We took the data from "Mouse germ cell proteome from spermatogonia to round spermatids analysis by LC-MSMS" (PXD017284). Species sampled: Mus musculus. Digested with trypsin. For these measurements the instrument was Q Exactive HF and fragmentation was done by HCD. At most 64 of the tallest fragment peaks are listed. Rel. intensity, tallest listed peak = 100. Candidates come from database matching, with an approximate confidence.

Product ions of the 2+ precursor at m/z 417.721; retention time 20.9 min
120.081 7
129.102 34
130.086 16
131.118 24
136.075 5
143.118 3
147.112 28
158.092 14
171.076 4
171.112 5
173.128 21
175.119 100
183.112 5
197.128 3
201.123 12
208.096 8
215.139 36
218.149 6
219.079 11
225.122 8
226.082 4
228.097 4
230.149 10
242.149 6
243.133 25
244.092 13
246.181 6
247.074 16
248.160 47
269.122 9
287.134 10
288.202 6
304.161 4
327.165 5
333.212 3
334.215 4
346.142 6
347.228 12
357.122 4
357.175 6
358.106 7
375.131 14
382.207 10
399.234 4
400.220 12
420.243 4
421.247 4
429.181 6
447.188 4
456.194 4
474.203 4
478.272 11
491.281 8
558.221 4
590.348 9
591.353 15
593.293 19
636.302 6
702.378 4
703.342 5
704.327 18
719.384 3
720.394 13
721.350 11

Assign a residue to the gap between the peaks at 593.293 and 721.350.
The two peaks differ by 128.057; this matches glutamine (Q), residue mass 128.059.

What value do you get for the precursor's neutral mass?
Evaluating 2 × (m/z − 1.00728) gives 833.427 Da.

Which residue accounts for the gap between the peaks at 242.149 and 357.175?
Gap of 115.026 observed, consistent with residue mass 115.027 for aspartate (D).

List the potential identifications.
LQDMVTK
Certainty: almost certain, 99%
Not ruled out: none found

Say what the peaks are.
{"129.102": "y1-H2O", "130.086": "y1-NH3", "147.112": "y1", "225.122": "b2-NH3", "230.149": "y2-H2O", "242.149": "b2", "248.160": "y2", "346.142": "internal DMV", "347.228": "y3", "357.175": "b3", "375.131": "internal QDM", "447.188": "internal DMVT", "474.203": "internal QDMV", "478.272": "y4", "593.293": "y5", "703.342": "y6-H2O", "704.327": "y6-NH3", "721.350": "y6"}